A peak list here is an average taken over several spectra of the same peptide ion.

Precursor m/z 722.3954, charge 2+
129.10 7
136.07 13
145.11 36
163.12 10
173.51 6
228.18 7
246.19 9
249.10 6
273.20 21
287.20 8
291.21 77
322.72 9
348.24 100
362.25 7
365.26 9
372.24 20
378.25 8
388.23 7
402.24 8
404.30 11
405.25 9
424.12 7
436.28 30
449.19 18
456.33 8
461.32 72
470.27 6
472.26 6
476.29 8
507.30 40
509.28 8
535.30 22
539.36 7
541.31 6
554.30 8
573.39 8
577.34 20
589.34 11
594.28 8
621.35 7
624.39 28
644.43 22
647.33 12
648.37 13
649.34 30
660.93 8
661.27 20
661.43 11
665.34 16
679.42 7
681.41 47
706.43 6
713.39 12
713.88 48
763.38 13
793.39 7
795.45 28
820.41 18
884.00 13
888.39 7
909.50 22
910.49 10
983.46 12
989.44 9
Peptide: (itraq4)-LNYNNGYLGK(itraq4)
Confidence in the match: 99%
Could also be: none close
Elemental formula: C60[13C]6H102N16[15N]2O18
Monoisotopic mass: 1442.7761 Da
Stretches of unproven order: L1-N2
Identified fragments: y1 291.21, y2 348.24, y3 461.32, y4 624.39, y5 681.41, y6 795.45, y7 909.50, b2 372.24, b3 535.30, b4 649.34, b5 763.38, b6 820.41, b7 983.46, y1-H2O 273.20, a3 507.30, a4 621.35, parent-H2O 2+ 713.39, parent-NH3 2+ 713.88, Y immonium 136.07, whole tag 145.11, y7 M+1 910.49

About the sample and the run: Species of origin: Plasmodium falciparum. Dissociation method: HCD.